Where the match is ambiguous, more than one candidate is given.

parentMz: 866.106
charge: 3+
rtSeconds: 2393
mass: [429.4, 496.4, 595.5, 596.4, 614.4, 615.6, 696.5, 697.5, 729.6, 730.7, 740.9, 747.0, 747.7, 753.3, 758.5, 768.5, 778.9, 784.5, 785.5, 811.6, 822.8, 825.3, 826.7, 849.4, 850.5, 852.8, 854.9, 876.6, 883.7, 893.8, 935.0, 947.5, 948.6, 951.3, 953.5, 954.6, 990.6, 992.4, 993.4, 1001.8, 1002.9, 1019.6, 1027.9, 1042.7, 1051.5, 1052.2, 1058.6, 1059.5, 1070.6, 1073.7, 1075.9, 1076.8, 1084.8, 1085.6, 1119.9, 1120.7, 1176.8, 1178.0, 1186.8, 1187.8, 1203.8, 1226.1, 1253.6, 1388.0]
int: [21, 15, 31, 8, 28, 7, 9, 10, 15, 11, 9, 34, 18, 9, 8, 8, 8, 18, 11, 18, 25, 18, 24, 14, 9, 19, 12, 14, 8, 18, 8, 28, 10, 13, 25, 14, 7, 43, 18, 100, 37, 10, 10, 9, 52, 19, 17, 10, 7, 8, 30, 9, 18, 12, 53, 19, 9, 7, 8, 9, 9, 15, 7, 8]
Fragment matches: 429.4 y4 | 496.4 b4 | 595.5 b5 | 614.4 y6 | 615.6 y6 13C | 696.5 b6 | 697.5 b13²⁺ | 729.6 y7 | 747.0 y21³⁺ | 758.5 y14²⁺ | 811.6 b7 | 822.8 y15²⁺ or y23³⁺ | 876.6 y8 | 893.8 y17²⁺ | 947.5 y9 | 948.6 y9 13C | 951.3 y18²⁺ | 953.5 b9 | 954.6 b9 13C | 992.4 b18²⁺ | 1001.8 y19²⁺ | 1027.9 b19²⁺ | 1051.5 y20²⁺ | 1058.6 y10-NH3 | 1059.5 y10-NH3 13C | 1084.8 b20²⁺ | 1119.9 y21²⁺ | 1186.8 y11-NH3 | 1203.8 y11
Leading candidate: MNIHVTDAAKQALQQAFDANPGKK
Posterior probability: 0.99
Other contenders: -
Modified residues: none
Molecular formula: C112H182N34O35S
Monoisotopic mass: 2595.3228 Da
Share of listed intensity explained: 59%
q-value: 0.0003
Species: Bacillus subtilis
Stretches of unproven order: M1-I3, Q11-L13, P21-K24

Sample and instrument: Material from Bacillus subtilis subsp. subtilis str. 168 was analysed. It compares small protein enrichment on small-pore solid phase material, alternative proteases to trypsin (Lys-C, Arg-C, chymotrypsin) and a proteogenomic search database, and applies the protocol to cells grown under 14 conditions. enzyme=trypsin. Tandem mass spectra were obtained by CID. Fragment masses are of low resolution, good to about 0.5 m/z.